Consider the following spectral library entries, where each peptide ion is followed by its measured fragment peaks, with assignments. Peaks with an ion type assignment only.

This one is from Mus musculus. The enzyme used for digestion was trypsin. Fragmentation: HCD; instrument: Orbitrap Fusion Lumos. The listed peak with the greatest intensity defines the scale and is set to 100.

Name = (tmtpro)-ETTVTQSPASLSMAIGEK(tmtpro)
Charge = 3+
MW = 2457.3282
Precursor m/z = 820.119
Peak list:
    mz 141.102 intensity 4 [internal PA-CO]
    mz 169.097 intensity 11 [internal PA]
    mz 219.079 intensity 4 [internal SM]
    mz 230.113 intensity 8 [internal TQ]
    mz 238.119 intensity 25 [internal SPA-H2O]
    mz 256.129 intensity 19 [internal SPA]
    mz 290.116 intensity 7 [internal SMA]
    mz 305.214 intensity 11 [whole tag]
    mz 369.213 intensity 4 [internal PASL]
    mz 434.257 intensity 9 [b(1)]
    mz 451.320 intensity 46 [y(1)]
    mz 456.246 intensity 6 [internal PASLS]
    mz 535.305 intensity 7 [b(2)]
    mz 580.363 intensity 24 [y(2)]
    mz 618.342 intensity 7 [b(3)-H2O]
    mz 619.376 intensity 4 [y(3)-H2O]
    mz 636.350 intensity 23 [b(3)]
    mz 637.385 intensity 100 [y(3)]
    mz 707.426 intensity 5 [a(4)]
    mz 717.415 intensity 7 [b(4)-H2O]
    mz 735.421 intensity 49 [b(4)]
    mz 750.469 intensity 32 [y(4)]
    mz 818.459 intensity 8 [b(5)-H2O]
    mz 836.469 intensity 24 [b(5)]
    mz 946.517 intensity 12 [b(6)-H2O]
    mz 952.546 intensity 6 [y(6)]
    mz 953.548 intensity 6 [y(6) 13C]
    mz 964.527 intensity 35 [b(6)]
    mz 1023.566 intensity 5 [a(7)]
    mz 1033.547 intensity 19 [b(7)-H2O]
    mz 1039.577 intensity 12 [y(7)]
    mz 1051.560 intensity 66 [b(7)]
    mz 1219.647 intensity 5 [b(9)]
//
Chance of being right: 0.99

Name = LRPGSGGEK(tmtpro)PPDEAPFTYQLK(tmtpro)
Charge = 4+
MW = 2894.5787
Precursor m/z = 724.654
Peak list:
    mz 101.071 intensity 4 [immonium Q]
    mz 136.076 intensity 35 [immonium Y]
    mz 217.134 intensity 12 [internal PF-CO]
    mz 237.124 intensity 11 [internal TY-CO]
    mz 245.129 intensity 11 [internal PF]
    mz 253.166 intensity 11 [b(2)-NH3]
    mz 265.118 intensity 6 [internal TY]
    mz 270.193 intensity 7 [b(2)]
    mz 292.130 intensity 8 [internal YQ]
    mz 305.215 intensity 9 [whole tag]
    mz 310.140 intensity 4 [internal PPD]
    mz 328.166 intensity 17 [internal PFT-H2O]
    mz 346.176 intensity 12 [internal PFT]
    mz 393.178 intensity 3 [internal TYQ]
    mz 439.183 intensity 10 [internal PPDE]
    mz 451.320 intensity 100 [y(1)]
    mz 510.220 intensity 12 [internal PPDEA]
    mz 564.405 intensity 81 [y(2)]
    mz 565.972 intensity 5 [b(14)+++]
    mz 593.848 intensity 50 [b(9)++]
    mz 598.322 intensity 5 [b(15)+++]
    mz 642.374 intensity 7 [b(10)++]
    mz 674.451 intensity 4 [y(3)-H2O]
    mz 675.437 intensity 22 [y(3)-NH3]
    mz 681.027 intensity 4 [b(17)+++]
    mz 692.464 intensity 24 [y(3)]
    mz 748.414 intensity 42 [b(12)++]
    mz 754.389 intensity 7 [b(8)]
    mz 812.936 intensity 48 [b(13)++]
    mz 839.445 intensity 4 [b(14)-H2O++]
    mz 848.454 intensity 81 [b(14)++]
    mz 855.528 intensity 12 [y(4)]
    mz 896.981 intensity 7 [b(15)++]
    mz 970.516 intensity 18 [b(16)++]
    mz 1012.033 intensity 23 [b(17)-H2O++]
    mz 1021.038 intensity 10 [b(17)++]
    mz 1102.569 intensity 3 [b(18)++]
    mz 1186.689 intensity 6 [b(9)]
//
Chance of being right: 0.99